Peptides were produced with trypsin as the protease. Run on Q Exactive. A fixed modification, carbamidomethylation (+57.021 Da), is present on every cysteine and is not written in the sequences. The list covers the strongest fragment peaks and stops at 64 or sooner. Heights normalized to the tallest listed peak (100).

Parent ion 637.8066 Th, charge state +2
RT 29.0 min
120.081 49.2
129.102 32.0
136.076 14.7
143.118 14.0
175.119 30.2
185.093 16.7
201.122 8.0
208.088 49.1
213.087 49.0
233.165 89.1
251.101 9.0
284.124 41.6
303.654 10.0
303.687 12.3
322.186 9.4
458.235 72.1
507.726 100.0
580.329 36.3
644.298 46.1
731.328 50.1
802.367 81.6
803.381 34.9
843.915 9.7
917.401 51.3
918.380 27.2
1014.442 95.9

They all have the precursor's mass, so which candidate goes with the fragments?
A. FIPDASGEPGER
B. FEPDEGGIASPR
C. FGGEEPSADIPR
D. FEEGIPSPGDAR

A, FIPDASGEPGER. Series b and y, matched ions: 8 for A, 1 for B, 1 for C and 1 for D.

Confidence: 0.99
Ion assignments:
507.726: y10^2+
1014.442: y10
233.165: a2
802.367: y8
458.235: y4
917.401: y9
731.328: y7
120.081: immonium F
213.087: internal PD
644.298: y6
284.124: internal PDA
175.119: y1
185.093: internal PD-CO